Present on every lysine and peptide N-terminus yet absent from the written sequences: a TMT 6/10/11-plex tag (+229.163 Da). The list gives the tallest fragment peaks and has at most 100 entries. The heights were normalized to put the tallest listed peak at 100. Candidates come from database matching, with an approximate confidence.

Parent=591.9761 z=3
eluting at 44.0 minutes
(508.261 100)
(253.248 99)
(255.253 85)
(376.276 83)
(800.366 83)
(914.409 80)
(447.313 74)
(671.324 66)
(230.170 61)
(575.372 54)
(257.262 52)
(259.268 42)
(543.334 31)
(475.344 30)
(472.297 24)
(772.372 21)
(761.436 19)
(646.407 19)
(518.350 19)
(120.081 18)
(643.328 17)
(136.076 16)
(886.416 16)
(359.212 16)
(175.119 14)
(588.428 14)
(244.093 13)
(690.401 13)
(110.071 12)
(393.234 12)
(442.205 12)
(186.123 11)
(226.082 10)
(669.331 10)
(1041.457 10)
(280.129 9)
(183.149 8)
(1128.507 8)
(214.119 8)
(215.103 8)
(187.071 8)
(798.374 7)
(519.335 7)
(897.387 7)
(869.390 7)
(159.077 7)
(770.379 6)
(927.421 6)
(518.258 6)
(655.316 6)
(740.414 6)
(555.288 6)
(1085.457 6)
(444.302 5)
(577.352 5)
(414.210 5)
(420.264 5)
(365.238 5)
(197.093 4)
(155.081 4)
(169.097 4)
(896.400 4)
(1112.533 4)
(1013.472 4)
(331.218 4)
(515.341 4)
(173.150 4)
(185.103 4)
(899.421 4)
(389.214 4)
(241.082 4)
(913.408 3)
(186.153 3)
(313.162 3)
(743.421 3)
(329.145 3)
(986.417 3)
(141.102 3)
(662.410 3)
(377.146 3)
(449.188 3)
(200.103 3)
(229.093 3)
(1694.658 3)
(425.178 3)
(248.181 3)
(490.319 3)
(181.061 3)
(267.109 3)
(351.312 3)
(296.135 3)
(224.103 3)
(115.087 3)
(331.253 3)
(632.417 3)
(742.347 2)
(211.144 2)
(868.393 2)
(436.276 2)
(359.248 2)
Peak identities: imm Y = 136.076, int DA-CO = 159.077, int NV-CO = 186.123, int DA = 187.071, int AGA = 200.103, int NV = 214.119, int VD = 215.103, int EN-H2O = 226.082, whole tag = 230.170, int EN = 244.093, int NVD = 329.145, y1-NH3 = 359.248, a1 = 365.238, y1 = 376.276, b1 = 393.234, y2 = 447.313, b2 = 508.261, y3 = 518.350, y4 = 575.372, a3 = 643.328, y5 = 646.407, b3 = 671.324, y6-H2O = 743.421, y6 = 761.436, a4 = 772.372, b4 = 800.366, a5 = 886.416, b5-H2O = 896.400, b5-NH3 = 897.387, b5 = 914.409, b6 = 1013.472, b7 = 1128.507
Candidates:
1. YDYENVDAGAAK - confident, 99%
Precursor mass error: +4.4 ppm; Share of listed intensity explained: 55%; Bond coverage: 11 of 11; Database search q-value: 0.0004; Observed mass: 1772.906 Da

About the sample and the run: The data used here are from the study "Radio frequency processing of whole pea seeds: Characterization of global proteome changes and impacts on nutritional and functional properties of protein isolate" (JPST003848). The sample was obtained from Lathyrus oleraceus subsp. oleraceus. Sample conditions: material: seed protein isolate. Digestion: trypsin. Measurements were performed with Q Exactive as the instrument.